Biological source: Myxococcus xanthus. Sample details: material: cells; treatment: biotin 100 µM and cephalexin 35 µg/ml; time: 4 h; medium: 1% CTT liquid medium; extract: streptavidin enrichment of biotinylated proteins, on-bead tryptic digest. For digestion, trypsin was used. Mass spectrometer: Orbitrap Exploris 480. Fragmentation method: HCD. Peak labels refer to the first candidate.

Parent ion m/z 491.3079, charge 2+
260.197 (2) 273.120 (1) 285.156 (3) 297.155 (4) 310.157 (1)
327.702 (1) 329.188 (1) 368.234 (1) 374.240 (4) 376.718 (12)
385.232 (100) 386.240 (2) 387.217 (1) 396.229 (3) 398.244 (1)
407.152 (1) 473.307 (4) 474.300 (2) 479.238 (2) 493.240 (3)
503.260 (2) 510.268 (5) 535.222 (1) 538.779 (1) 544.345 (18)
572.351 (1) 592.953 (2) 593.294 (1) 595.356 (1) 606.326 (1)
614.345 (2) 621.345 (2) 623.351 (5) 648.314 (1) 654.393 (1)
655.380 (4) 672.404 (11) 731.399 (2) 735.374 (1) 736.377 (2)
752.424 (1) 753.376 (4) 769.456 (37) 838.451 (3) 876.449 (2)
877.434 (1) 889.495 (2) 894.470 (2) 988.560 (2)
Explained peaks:
| m/z | ion |
|---|---|
| 260.197 | y(2) +IK |
| 374.240 | y(3) +N |
| 473.307 | y(4) +V |
| 544.345 | y(5) +A |
| 672.404 | y(6) +Q |
| 769.456 | y(7) +P |
| 385.232 | y(7)^2+ |
| 655.380 | y(6)-17 |
| 752.424 | y(7)-17 |
| 376.718 | y(7)-17^2+ |
| 285.156 | int. AVN |
| 297.155 | int. PQA |
| 510.268 | int. PQAVN |
| 623.351 | int. PQAVNI |
Shortlist:
- LVPQAVNIK [0.99]
Modified residues: none | Formula: C45H80N12O12 | Precursor error: -0.6 ppm | Intensity explained: 78% | Cleavages seen: 6 of 8 | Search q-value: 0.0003 | Protein match: ATP synthase gamma chain (atpG, Q1CX34) | Residues: 225-233 | Residues the ladder does not order: L1-V2, I8-K9